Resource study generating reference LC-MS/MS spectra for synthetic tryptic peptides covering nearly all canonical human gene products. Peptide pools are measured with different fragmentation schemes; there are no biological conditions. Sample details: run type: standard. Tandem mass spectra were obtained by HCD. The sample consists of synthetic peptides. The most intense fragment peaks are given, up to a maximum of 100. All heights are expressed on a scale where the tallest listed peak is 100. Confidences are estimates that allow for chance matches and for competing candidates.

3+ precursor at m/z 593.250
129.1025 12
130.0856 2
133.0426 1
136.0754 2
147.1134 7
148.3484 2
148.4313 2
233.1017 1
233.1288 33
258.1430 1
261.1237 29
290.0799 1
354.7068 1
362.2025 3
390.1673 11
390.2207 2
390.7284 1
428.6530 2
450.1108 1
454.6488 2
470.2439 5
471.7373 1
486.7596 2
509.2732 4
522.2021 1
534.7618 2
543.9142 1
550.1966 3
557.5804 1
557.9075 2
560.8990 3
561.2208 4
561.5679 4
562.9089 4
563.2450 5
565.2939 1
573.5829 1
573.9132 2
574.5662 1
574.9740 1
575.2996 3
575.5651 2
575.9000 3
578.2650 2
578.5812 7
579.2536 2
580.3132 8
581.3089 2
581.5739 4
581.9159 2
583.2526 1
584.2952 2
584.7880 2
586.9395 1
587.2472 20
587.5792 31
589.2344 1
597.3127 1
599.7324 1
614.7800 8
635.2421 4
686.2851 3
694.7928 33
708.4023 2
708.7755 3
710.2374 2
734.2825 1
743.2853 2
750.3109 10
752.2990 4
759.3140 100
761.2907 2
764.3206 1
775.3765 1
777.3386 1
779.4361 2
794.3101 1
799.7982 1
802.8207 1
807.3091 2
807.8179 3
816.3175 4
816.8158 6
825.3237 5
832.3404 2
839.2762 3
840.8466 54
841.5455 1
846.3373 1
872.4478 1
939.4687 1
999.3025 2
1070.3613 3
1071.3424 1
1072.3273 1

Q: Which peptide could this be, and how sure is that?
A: PYEC[Carbamidomethyl]C[Carbamidomethyl]EC[Carbamidomethyl]AKAFSQK
Conf.: 0.99

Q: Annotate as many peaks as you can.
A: 147.1134 y1, 362.2025 y3, 509.2732 y4, 580.3132 y5, 708.4023 y6, 354.7068 y6(2+), 779.4361 y7, 390.2207 y7(2+), 939.4687 y8, 470.2439 y8(2+), 534.7618 y9(2+), 614.7800 y10(2+), 694.7928 y11(2+), 759.3140 y12(2+), 840.8466 y13(2+), 560.8990 y13(3+), 261.1237 b2, 390.1673 b3, 550.1966 b4, 710.2374 b5, 839.2762 b6, 999.3025 b7, 635.2421 b10(2+), 708.7755 b11(2+), 752.2990 b12(2+), 816.3175 b13(2+), 129.1025 y1-H2O, 130.0856 y1-NH3, 258.1430 y2-NH3, 686.2851 y11-NH3(2+), 750.3109 y12-H2O(2+), 832.3404 y13-NH3(2+), 743.2853 b12-H2O(2+), 807.3091 b13-H2O(2+), 807.8179 b13-NH3(2+), 233.1288 a2, 522.2021 a4, 587.2472 precursor-H2O(3+), 587.5792 precursor-NH3(3+), 290.0799 int. EC[Carbamidomethyl], 450.1108 int. EC[Carbamidomethyl]C[Carbamidomethyl], 133.0426 C(cam) immonium, 136.0754 Y immonium, 816.8158 b13(2+) 13C